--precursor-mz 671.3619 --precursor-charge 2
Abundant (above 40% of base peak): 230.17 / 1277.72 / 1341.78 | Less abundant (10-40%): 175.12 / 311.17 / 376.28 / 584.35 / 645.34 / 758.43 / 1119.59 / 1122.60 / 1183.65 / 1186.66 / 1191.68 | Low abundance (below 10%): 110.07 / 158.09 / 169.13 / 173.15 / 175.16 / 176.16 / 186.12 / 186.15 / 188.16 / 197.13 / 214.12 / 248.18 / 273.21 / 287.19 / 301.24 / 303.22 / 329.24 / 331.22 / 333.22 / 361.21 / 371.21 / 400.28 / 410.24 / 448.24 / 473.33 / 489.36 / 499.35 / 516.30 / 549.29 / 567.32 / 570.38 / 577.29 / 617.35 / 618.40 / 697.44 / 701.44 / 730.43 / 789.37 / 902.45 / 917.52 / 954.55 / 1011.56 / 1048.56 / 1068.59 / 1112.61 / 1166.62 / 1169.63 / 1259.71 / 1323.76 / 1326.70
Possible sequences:
1) [TMT6plex]-MSEM[Oxidation]ELK[TMT6plex] (confidence 0.90)
Monoisotopic mass: 1340.7086 Da | Precursor mass error: +0.5 ppm | Backbone bonds with an ion: 6 of 6 | Source protein: Protein PRRC2C (PRRC2C, Q9Y520) | Organism: Homo sapiens | Stretches of unproven order: none
Assigned peaks: tag ion 230.17, a1 333.22, b1 361.21, y1 376.28, b2 448.24, y2 489.36, a3 549.29, b3 577.29, y3 618.40, y4-CH4SO 701.44, b5-CH4SO 789.37, b6-CH4SO 902.45, y6-CH4SO 917.52

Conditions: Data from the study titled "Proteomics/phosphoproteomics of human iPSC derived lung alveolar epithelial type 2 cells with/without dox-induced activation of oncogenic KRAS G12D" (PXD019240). The sample derives from Homo sapiens. Sample details: strain: iPSC line with NKX2-1 GFP and SFTPC tdTomato reporters; material: iPSC-derived alveolar epithelial type 2 cells; genotype: doxycycline-inducible KRAS G12D in AAVS1; extract: whole proteome; tmt mix: doxycycline vs vehicle. The proteins had been digested by trypsin. Spectra were acquired on Q Exactive HF-X. Processing: isotope clusters collapsed and converted to charge 1; other peaks left as measured.